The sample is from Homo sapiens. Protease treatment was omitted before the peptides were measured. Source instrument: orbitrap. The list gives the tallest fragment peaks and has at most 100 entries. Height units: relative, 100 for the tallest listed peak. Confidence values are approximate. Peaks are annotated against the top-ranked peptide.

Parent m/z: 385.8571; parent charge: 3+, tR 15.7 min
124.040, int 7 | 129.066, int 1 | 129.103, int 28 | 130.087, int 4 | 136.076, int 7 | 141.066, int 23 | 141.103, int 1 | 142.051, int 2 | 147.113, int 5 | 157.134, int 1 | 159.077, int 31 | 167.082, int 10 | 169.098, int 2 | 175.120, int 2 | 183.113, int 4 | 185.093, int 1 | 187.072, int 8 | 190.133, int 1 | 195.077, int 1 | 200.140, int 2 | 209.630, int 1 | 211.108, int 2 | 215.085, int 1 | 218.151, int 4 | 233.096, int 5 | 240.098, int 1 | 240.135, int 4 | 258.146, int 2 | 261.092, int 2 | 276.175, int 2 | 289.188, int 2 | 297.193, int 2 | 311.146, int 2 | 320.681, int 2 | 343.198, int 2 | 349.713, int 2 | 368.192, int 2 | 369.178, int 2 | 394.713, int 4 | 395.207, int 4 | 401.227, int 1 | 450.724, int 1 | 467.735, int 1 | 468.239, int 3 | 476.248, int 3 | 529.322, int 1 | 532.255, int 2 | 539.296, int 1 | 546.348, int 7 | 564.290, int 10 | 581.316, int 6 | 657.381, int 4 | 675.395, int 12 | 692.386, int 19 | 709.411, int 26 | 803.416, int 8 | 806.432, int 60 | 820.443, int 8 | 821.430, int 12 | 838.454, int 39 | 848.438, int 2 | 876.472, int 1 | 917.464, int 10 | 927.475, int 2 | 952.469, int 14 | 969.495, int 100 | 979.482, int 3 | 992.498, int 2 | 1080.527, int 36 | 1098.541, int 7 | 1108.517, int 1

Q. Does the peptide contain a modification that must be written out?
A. No.

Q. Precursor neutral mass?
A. 1154.549 Da; that is (m/z − 1.00728) times 3.

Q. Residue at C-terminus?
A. Tyrosine (Y)

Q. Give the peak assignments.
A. Imm-Y 136.076, a2 159.077, b2 187.072, internal EM-CO 233.096, internal EK-H2O 240.135, internal EK 258.146, internal EM 261.092, y7-H2O++ 476.248, y4-NH3 564.290, y4 581.316, y5-NH3 692.386, y5 709.411, y6-H2O 820.443, y6-NH3 821.430, y6 838.454, y7-NH3 952.469, y7 969.495, y8-H2O 1080.527, y8 1098.541

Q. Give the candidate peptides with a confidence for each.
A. GEMEKSRRY (prob. 99%)